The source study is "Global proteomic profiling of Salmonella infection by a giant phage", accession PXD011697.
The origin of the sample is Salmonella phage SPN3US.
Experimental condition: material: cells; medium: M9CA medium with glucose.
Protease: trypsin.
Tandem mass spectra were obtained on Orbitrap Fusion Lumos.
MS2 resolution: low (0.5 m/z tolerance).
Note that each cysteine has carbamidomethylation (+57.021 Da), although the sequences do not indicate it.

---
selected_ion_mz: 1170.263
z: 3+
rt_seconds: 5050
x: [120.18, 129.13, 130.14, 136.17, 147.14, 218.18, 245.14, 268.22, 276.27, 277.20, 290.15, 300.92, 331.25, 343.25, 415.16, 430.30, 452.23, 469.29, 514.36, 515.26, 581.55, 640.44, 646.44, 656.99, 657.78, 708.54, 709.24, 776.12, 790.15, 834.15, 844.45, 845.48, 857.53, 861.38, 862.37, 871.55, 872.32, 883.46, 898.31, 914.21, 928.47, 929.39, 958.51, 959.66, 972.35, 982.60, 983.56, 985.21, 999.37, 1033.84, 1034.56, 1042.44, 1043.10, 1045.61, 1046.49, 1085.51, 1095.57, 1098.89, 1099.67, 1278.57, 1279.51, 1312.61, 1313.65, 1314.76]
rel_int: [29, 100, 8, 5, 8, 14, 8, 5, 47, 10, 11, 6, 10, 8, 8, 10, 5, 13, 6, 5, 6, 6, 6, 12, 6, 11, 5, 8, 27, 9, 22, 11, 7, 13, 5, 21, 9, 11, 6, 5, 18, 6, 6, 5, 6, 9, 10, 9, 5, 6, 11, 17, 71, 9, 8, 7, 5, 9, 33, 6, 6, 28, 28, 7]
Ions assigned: 147.14 [y1]; 218.18 [y2]; 331.25 [y3]; 430.30 [y4]; 646.44 [y6]; 844.45 [y8]; 958.51 [y9]; 1045.61 [y10]; 1312.61 [y13]; 290.15 [b3]; 1278.57 [b11]; 708.54 [b12++]; 790.15 [b13++]; 871.55 [b14++]; 985.21 [b16++]; 1042.44 [b17++]; 1098.89 [b18++]; 129.13 [y1-H2O]; 656.99 [y13++ or b16+++]; 120.18 [imm(F)]; 136.17 [imm(Y)]; 845.48 [y8 13C]; 959.66 [y9 13C]; 1046.49 [y10 13C]; 1279.51 [b11 13C]; 1313.65 [y13 13C]
ID: AAFKPTYDRLDHYYLNDIPGLSNPTSEVLAK, probability 0.99
Mods: none
Molecular formula: C160H242N40O49
Calculated mass: 3507.7674 Da
Matched intensity: 51%